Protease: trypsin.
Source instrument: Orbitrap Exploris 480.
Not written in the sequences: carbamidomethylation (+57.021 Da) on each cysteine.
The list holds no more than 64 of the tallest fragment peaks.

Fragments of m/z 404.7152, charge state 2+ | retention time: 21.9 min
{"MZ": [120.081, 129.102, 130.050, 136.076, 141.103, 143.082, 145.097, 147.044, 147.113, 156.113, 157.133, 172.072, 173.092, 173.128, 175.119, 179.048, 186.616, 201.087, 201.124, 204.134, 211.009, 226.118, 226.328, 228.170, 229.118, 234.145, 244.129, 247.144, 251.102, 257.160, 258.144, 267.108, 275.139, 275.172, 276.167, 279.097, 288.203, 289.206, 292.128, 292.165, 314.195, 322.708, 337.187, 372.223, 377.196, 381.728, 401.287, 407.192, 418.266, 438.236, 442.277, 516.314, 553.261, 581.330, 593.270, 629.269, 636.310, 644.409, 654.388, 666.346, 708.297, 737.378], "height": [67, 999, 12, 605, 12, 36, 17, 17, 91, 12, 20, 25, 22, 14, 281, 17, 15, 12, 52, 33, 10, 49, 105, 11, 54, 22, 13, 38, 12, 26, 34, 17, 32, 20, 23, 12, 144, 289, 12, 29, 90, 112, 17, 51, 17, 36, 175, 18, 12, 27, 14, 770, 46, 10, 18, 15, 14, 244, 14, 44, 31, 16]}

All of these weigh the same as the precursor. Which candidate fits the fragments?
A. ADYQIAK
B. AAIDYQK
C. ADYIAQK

B. Number of matched b and y ions: 2 for A, 7 for B and 3 for C.

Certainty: very strong
Fragment ions: y1-H2O 129.10, Imm-Y 136.08, b2 143.08, y1 147.11, a3 228.17, y2-H2O 257.16, y2-NH3 258.14, y2 275.17, y3 438.24, y4 553.26, y5 666.35, y6 737.38